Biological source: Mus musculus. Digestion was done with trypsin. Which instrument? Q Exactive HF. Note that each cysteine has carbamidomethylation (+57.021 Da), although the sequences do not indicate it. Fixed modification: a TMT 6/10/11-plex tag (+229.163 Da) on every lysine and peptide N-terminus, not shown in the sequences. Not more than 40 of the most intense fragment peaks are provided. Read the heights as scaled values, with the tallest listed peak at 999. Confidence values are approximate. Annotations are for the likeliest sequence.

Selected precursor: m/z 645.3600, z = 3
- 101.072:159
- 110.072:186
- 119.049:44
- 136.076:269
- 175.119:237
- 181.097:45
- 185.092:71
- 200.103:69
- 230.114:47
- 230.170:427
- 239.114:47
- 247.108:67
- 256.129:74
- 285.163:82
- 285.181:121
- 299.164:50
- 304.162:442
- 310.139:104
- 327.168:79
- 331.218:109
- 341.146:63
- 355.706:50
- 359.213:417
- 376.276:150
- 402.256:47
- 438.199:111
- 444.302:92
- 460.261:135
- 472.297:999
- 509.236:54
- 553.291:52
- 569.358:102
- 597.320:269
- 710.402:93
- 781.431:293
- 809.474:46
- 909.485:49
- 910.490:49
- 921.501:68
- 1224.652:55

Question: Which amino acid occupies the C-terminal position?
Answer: R, that is, arginine.

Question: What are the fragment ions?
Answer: 175.12 y1, 304.16 y2, 1224.65 y7, 359.21 b1, 460.26 b2, 597.32 b3, 299.16 b3^2, 710.40 b4, 355.71 b4^2, 809.47 b5, 921.50 y5-18, 331.22 a1, 239.11 int TH, 110.07 H immonium, 136.08 Y immonium, 230.17 cleaved tag

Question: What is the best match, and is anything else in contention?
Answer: {"ETHIVWYKDER": "99%"}